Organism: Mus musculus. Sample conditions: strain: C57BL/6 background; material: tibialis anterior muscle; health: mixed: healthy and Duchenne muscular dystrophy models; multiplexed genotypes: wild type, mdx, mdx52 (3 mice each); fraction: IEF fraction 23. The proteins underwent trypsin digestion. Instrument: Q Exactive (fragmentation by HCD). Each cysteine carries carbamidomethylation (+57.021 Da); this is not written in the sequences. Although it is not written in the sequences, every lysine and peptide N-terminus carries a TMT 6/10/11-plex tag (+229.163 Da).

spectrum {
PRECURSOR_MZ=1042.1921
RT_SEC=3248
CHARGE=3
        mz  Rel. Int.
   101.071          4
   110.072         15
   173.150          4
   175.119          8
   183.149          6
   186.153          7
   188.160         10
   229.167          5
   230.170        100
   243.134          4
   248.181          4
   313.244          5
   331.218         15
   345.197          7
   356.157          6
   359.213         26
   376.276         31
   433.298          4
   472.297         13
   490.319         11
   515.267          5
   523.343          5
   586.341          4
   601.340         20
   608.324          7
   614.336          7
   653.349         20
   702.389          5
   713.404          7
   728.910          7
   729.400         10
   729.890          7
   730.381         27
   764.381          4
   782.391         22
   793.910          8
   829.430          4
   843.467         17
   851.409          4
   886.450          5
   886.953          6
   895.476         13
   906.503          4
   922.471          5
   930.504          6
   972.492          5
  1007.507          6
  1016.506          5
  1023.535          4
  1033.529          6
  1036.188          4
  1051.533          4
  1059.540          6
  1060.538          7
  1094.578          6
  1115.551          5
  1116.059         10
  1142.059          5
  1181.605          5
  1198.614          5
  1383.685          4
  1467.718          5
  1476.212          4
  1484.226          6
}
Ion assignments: 376.276: y(1), 490.319: y(2), 653.349: y(3), 782.391: y(4), 895.476: y(5), 1023.535: y(6), 1094.578: y(7), 1181.605: y(8), 1033.529: y(17)(2+), 1383.685: y(23)(2+), 359.213: b(1), 472.297: b(2), 601.340: b(3), 730.381: b(4), 843.467: b(5), 930.504: b(6), 1059.540: b(7), 608.324: b(8)(2+), 793.910: b(11)(2+), 829.430: b(12)(2+), 886.450: b(14)(2+), 972.492: b(16)(2+), 1051.533: b(18)(2+), 1115.551: b(19)(2+), 764.381: y(4)-H2O, 1198.614: b(8)-NH3, 331.218: a(1), 702.389: a(4), 1036.188: precursor-H2O(3+), 243.134: int(LE), 101.071: Q immonium, 230.170: intact tag, 886.953: b(14)(2+) isotope, 1060.538: b(7) isotope, 1116.059: b(19)(2+) isotope
ID: ELEEISERLEEAGGATSAQIEM[Dioxidation]NK
Probability: 90%
Calculated monoisotopic mass: 3123.5647 Da
Precursor error: -3.3 ppm
Share of listed intensity explained: 71%
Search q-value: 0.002
Order taken from the database: L9-E11, A15-T16